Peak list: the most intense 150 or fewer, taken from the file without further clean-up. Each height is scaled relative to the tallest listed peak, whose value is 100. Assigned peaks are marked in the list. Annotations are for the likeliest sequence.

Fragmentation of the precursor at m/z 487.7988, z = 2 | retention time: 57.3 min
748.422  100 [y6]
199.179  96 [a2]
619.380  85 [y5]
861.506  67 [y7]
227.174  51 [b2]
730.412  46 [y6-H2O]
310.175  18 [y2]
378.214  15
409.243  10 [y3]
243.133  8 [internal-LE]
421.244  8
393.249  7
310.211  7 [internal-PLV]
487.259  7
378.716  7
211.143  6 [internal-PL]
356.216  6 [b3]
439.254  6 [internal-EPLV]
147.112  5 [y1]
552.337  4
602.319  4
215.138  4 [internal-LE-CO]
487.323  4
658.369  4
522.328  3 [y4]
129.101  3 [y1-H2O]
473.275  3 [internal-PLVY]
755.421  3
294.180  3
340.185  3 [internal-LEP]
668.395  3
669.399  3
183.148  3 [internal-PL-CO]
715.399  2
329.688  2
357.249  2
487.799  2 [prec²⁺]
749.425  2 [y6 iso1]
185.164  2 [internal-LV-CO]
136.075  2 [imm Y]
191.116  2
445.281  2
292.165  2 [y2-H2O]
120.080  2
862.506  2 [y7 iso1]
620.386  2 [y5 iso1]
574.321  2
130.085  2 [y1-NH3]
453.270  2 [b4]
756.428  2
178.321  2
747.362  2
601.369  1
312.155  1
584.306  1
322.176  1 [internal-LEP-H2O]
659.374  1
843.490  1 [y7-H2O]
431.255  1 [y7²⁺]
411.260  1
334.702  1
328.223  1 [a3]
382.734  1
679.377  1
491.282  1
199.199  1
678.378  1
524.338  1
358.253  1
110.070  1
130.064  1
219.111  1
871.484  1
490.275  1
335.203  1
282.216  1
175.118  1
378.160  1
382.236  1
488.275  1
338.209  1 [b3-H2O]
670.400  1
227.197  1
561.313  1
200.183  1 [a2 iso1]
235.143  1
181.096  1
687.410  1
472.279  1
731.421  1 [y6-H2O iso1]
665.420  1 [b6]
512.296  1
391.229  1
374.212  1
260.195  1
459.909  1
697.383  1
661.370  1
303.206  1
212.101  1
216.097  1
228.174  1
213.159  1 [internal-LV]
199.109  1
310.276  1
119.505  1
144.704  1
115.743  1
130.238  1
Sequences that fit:
#1 ILEPLVYK 99%
Mods: none | Chemical formula: C48H79N9O12 | Theoretical neutral mass: 973.5848 Da | Precursor error: -1.8 ppm | Share of listed intensity explained: 82% | Bonds covered: 7 of 7 | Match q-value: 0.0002

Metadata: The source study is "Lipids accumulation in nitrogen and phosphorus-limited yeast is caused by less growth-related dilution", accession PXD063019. Species in the dataset: Yarrowia lipolytica and Rhodotorula toruloides. The study tests whether lipid accumulation in nitrogen- or phosphorus-limited oleaginous yeasts comes from higher lipid biosynthetic flux or from less dilution by growth, using 13C-glucose tracing and quantitative proteomics in Rhodotorula toruloides and Yarrowia lipolytica. These runs are label-free, absolute-quantification proteomics of R. toruloides lysate spiked with the UPS2 standard and fractionated by reverse-phase HPLC. Sample details: strain: IFO0880; material: cells; method: label-free data-dependent acquisition, Orbitrap Fusion Lumos. The proteins were cleaved with trypsin. Acquired with HCD fragmentation.